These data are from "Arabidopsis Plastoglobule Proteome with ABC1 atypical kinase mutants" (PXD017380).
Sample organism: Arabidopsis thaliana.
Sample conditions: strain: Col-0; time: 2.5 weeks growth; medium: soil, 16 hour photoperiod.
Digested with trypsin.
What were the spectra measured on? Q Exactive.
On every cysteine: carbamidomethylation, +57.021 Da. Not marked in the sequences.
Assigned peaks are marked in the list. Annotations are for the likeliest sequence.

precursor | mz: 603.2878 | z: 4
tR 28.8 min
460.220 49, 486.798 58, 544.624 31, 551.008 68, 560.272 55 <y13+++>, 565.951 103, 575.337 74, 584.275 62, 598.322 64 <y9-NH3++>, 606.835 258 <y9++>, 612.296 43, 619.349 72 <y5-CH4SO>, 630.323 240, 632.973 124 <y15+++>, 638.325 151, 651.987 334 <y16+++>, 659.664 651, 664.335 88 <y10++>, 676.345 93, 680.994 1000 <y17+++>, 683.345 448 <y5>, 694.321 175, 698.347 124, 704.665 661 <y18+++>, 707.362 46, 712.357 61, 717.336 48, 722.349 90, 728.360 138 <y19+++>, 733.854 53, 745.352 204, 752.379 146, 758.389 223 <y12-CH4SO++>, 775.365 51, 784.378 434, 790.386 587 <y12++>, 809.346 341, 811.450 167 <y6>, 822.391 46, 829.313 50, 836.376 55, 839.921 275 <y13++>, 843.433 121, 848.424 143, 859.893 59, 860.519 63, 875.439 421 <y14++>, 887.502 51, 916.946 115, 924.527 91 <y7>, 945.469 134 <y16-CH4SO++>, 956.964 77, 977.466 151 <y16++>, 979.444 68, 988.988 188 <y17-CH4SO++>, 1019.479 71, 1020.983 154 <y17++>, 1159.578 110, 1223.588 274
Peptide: [Acetyl]-ANAASGM[Oxidation]AVHDDCKLKFM[Oxidation]ELK, 99%
Mods: acetylation on the N-terminus, oxidation on M7 and oxidation on M18
Formula: C101H164N28O34S3
Theoretical neutral mass: 2409.1127 Da
Error: +3.9 ppm
Intensity explained: 55%
Bond coverage: 13 of 20
Order taken from the database: A1-N2, H10-D11, C13-K14, F17-K21